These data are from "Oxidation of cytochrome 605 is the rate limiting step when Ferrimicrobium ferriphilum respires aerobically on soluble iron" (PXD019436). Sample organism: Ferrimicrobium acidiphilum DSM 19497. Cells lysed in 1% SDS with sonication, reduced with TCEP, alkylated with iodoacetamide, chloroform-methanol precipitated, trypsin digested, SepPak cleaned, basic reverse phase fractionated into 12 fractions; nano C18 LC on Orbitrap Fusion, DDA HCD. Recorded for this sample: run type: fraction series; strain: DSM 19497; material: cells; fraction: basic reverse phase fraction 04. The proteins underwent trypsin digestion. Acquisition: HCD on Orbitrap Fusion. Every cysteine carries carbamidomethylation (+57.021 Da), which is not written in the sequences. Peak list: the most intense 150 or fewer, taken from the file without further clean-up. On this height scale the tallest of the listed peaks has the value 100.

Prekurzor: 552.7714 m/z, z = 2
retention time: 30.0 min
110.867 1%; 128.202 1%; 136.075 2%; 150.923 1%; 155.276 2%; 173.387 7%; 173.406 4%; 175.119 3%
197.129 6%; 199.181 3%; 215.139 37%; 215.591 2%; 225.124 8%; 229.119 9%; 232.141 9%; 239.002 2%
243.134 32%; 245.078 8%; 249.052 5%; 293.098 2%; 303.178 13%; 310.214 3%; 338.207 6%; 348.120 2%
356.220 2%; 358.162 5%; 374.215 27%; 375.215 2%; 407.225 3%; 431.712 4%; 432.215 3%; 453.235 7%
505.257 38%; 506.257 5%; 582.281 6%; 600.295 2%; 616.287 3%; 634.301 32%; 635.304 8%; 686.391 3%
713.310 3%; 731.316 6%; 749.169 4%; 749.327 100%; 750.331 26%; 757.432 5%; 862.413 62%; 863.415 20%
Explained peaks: {"175.119": "y1", "232.141": "y2", "303.178": "y3", "374.215": "y4", "505.257": "y5", "634.301": "y6", "749.327": "y7", "862.413": "y8", "431.712": "y8^2", "243.134": "b2", "356.220": "b3", "600.295": "b5", "616.287": "y6-H2O", "225.124": "b2-H2O", "338.207": "b3-H2O", "453.235": "b4-H2O", "582.281": "b5-H2O", "215.139": "a2", "229.119": "int(ID)", "245.078": "int(DE)", "358.162": "int(IDE)", "375.215": "y4 M+1", "432.215": "y8^2 M+1", "506.257": "y5 M+1", "635.304": "y6 M+1", "750.331": "y7 M+1", "863.415": "y8 M+1"}
Top hit: ELIDEMAAGR, 99%
Modifications: none
Chemical formula: C45H77N13O17S
Theoretical neutral mass: 1103.5281 Da
Mass error: +0.1 ppm
Share of listed intensity explained: 88%
Bond coverage: 8 of 9
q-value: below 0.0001
Neutral mass: 1103.528 Da